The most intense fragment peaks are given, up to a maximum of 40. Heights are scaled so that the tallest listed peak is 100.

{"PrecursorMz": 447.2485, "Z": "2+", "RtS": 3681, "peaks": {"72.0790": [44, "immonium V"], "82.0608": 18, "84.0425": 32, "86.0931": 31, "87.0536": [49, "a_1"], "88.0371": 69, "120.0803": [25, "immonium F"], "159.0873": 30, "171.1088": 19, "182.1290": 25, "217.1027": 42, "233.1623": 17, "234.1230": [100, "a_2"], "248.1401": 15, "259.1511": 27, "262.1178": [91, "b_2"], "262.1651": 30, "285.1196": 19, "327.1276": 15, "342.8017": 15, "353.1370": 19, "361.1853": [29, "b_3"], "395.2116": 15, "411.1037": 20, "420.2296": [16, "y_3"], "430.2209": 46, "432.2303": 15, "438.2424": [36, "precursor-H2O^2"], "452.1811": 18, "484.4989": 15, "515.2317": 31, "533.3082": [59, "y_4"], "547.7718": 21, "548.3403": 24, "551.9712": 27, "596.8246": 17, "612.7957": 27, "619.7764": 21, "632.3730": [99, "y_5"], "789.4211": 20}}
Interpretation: NFVLSWK (moderate)
Neutral mass: 892.482 Da

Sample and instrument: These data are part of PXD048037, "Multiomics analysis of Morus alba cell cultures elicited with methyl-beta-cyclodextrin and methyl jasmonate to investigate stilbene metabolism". The sample was obtained from Morus alba. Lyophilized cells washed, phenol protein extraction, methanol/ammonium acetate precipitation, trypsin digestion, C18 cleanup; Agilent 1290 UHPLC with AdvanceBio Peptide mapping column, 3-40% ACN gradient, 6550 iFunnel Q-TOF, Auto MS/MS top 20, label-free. Experimental condition: material: suspension culture cells; extract: total protein, phenol extraction, tryptic digest; time: 24 h. The peptides come from proteins digested with trypsin. Run on 6550 iFunnel Q-TOF LC/MS, fragmented with CID.